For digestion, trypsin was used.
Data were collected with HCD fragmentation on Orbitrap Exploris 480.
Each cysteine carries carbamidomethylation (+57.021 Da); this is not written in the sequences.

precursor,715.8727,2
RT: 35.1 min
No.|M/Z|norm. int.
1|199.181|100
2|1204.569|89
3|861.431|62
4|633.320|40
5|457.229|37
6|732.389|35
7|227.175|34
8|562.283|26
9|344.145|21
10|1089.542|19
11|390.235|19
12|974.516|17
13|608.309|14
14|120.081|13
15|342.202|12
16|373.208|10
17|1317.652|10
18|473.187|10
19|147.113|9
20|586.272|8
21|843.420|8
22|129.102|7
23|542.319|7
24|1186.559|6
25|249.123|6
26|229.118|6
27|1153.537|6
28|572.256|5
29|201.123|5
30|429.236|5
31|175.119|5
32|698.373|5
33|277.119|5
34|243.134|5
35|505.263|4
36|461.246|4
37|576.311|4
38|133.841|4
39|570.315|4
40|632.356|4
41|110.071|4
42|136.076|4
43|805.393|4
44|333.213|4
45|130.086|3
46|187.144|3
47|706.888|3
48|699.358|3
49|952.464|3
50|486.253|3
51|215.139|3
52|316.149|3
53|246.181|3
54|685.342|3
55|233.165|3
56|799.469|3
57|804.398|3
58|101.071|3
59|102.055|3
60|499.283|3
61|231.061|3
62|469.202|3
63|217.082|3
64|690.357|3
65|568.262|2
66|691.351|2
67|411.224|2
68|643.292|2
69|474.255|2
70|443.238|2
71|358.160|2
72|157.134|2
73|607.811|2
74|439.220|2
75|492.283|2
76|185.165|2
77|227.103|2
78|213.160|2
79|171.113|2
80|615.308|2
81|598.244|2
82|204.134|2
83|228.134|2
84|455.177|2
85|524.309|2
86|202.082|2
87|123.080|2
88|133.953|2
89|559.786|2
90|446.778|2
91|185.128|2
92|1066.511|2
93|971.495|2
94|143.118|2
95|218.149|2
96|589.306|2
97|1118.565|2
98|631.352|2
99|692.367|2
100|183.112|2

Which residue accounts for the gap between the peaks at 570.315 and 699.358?
Taking the difference yields 129.043, in agreement with glutamate (E), residue mass 129.043.

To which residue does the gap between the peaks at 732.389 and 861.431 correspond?
Peak-to-peak difference 129.042; matches glutamate (E), residue mass 129.043.

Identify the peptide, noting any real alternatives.
IIDDIEVAGDGSVK
How sure: near certain, 99%
Alternative assignments: nothing close

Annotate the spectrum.
m/z 102.055: imm E
m/z 129.102: y1-H2O+
m/z 130.086: y1-NH3+
m/z 143.118: int VA-CO
m/z 147.113: y1+
m/z 171.113: int VA
m/z 199.181: a2+
m/z 201.123: int ID-CO
m/z 215.139: int IE-CO
m/z 227.175: b2+
m/z 228.134: int VAG
m/z 229.118: int ID
m/z 231.061: int DD
m/z 243.134: int IE
m/z 246.181: y2+
m/z 333.213: y3+
m/z 342.202: b3+
m/z 344.145: int IDD
m/z 358.160: int DIE
m/z 373.208: y4-NH3+
m/z 390.235: y4+
m/z 429.236: a4+
m/z 439.220: b4-H2O+
m/z 457.229: b4+
m/z 473.187: int DDIE
m/z 505.263: y5+
m/z 542.319: a5+
m/z 562.283: y6+
m/z 570.315: b5+
m/z 615.308: y7-H2O+
m/z 633.320: y7+
m/z 699.358: b6+
m/z 732.389: y8+
m/z 843.420: y9-H2O+
m/z 861.431: y9+
m/z 974.516: y10+
m/z 1089.542: y11+
m/z 1186.559: y12-H2O+
m/z 1204.569: y12+
m/z 1317.652: y13+

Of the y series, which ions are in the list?
y1, y2, y3, y4, y5, y6, y7, y8, y9, y10, y11, y12 and y13.

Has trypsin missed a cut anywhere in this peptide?
Count: 0.

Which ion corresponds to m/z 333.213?
m/z 333.213 represents y3+, namely the last 3 residues (SVK), charge 1+.

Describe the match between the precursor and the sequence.
With a calculated m/z of 715.8723, the error comes to +0.6 ppm.